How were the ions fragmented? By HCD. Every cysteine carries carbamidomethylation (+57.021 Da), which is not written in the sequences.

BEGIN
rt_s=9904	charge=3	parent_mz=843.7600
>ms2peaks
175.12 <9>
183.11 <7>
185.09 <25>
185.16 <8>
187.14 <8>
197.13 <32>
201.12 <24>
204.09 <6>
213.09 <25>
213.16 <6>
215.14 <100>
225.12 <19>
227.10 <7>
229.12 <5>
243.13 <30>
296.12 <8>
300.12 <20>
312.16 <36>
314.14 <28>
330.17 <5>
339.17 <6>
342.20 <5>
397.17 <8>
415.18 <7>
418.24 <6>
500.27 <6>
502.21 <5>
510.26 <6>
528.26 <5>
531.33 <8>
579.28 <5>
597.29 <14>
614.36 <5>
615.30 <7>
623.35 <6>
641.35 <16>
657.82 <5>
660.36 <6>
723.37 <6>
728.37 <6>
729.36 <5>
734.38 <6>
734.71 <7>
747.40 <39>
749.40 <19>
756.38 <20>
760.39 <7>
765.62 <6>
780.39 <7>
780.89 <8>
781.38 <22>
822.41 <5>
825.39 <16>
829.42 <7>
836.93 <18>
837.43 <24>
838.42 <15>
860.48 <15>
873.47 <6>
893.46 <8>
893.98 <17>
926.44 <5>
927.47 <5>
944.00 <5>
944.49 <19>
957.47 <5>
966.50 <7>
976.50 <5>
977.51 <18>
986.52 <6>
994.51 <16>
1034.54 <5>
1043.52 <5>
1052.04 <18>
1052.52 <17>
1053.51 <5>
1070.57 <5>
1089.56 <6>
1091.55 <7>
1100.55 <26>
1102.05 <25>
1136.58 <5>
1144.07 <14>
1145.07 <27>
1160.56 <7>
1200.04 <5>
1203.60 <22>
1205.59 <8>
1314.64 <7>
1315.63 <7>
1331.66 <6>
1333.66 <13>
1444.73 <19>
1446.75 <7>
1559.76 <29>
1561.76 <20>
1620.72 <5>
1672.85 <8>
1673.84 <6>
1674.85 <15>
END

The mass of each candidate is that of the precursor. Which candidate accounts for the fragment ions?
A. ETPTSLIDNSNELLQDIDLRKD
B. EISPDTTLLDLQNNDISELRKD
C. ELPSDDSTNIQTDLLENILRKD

(B)

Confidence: firm
Peak labels: 418.24 -> y3, 531.33 -> y4, 660.36 -> y5, 747.40 -> y6, 860.48 -> y7, 1089.56 -> y9, 1203.60 -> y10, 1331.66 -> y11, 1444.73 -> y12, 1559.76 -> y13, 780.39 -> y13^2, 1672.85 -> y14, 836.93 -> y14^2, 893.46 -> y15^2, 944.00 -> y16^2, 994.51 -> y17^2, 1052.04 -> y18^2, 1100.55 -> y19^2, 1144.07 -> y20^2, 243.13 -> b2, 330.17 -> b3, 1314.64 -> y11-NH3, 657.82 -> y11-NH3^2, 1043.52 -> y18-NH3^2, 1091.55 -> y19-H2O^2, 225.12 -> b2-H2O, 312.16 -> b3-H2O, 215.14 -> a2, 296.12 -> internal-PDT-H2O, 300.12 -> internal-SPD, 314.14 -> internal-PDT, 342.20 -> internal-LLD, 415.18 -> internal-PDTT, 528.26 -> internal-PDTTL, 641.35 -> internal-PDTTLL, 780.89 -> y13^2 13C, 837.43 -> y14^2 13C